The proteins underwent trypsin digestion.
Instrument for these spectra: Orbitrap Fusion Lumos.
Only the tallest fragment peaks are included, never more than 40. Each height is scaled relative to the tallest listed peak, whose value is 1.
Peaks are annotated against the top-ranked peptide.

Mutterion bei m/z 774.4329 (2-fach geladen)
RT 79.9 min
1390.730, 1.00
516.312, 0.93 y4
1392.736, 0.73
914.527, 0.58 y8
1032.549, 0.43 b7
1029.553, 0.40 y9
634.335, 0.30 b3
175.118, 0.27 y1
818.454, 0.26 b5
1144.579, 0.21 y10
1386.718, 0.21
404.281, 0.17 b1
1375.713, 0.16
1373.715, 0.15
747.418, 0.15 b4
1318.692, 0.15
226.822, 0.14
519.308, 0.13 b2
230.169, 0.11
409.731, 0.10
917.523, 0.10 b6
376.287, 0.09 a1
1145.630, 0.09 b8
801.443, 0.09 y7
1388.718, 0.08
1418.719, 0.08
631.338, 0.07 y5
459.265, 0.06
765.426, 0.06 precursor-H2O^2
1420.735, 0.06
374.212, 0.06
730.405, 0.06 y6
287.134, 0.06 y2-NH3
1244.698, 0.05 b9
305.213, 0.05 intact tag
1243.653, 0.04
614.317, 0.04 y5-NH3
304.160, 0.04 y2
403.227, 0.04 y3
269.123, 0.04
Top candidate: (tmtpro)-VDDLAVDLVER
Certainty: 99%
Modified residues: a TMTpro tag on the N-terminus
Chemical formula: C61[13C]7H115N15[15N]2O23
Error: -1.0 ppm
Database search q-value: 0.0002
Neutral mass: 1546.851 Da
Residues whose order the peaks leave open: none